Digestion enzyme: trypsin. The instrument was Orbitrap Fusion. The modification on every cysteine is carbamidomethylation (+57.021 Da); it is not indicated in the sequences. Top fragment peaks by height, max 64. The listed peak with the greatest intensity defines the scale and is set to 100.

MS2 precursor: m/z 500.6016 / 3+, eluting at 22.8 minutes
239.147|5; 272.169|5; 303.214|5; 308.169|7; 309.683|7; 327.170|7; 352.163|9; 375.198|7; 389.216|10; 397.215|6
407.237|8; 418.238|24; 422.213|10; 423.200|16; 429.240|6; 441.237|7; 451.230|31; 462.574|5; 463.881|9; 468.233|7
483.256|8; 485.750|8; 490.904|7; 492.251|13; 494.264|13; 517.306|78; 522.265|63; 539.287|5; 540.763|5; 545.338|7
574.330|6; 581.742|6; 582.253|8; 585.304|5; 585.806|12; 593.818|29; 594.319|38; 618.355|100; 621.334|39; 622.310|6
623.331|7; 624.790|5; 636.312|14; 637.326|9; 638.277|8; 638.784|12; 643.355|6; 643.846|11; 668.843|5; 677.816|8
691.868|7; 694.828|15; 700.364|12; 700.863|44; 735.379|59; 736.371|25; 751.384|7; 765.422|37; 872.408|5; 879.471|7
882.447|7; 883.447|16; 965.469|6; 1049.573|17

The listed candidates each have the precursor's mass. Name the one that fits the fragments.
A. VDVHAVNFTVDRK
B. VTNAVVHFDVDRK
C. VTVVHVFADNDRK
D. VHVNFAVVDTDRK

Option: A; peptide: VDVHAVNFTVDRK. Matched ions (b and y): 17 for A, 5 for B, 3 for C and 3 for D.

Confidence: 0.99
Interpreted peaks: 303.21 is y2 | 418.24 is y3 | 517.31 is y4 | 618.36 is y5 | 309.68 is y5++ | 765.42 is y6 | 879.47 is y7 | 1049.57 is y9 | 593.82 is y10++ | 643.36 is y11++ | 429.24 is y11+++ | 700.86 is y12++ | 451.23 is b4 | 522.27 is b5 | 621.33 is b6 | 735.38 is b7 | 882.45 is b8 | 492.25 is b9++ | 585.30 is y10-NH3++ | 691.87 is y12-H2O++ | 668.84 is b12-NH3++ | 308.17 is internal VHA | 352.16 is internal DVH | 407.24 is internal VHAV | 422.21 is internal HAVN | 423.20 is internal DVHA | 594.32 is y10++ isotope